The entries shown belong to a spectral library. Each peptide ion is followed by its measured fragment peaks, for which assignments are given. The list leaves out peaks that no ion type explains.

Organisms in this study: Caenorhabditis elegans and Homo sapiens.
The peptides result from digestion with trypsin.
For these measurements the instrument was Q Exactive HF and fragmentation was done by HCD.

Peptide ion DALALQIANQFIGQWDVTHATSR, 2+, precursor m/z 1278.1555
175.119; 29 [y1]
187.072; 16 [b2]
242.150; 18 [int LQ]
300.155; 73 [b3]
313.187; 18 [int ALQ]
363.200; 19 [y3]
371.192; 100 [b4]
434.237; 25 [y4]
484.276; 45 [b5]
571.294; 29 [y5]
612.334; 30 [b6]
672.344; 26 [y6]
725.424; 22 [b7]
771.411; 37 [y7]
886.447; 16 [y8]
1072.516; 20 [y9]
1257.594; 66 [y11]
1370.678; 32 [y12]
1517.750; 29 [y13]
1759.852; 33 [y15]
1830.894; 52 [y16]
1943.976; 28 [y17]
2072.029; 18 [y18]
How sure: high

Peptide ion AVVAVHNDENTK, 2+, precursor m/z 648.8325
102.055; 16 [immonium E]
110.072; 71 [immonium H]
129.103; 91 [y1-H2O]
130.087; 39 [y1-NH3]
143.118; 41 [a2]
147.113; 100 [y1]
171.113; 63 [b2]
270.182; 35 [b3]
341.219; 26 [b4]
429.190; 18 [y7++]
720.317; 18 [y6]
857.382; 29 [y7]
How sure: high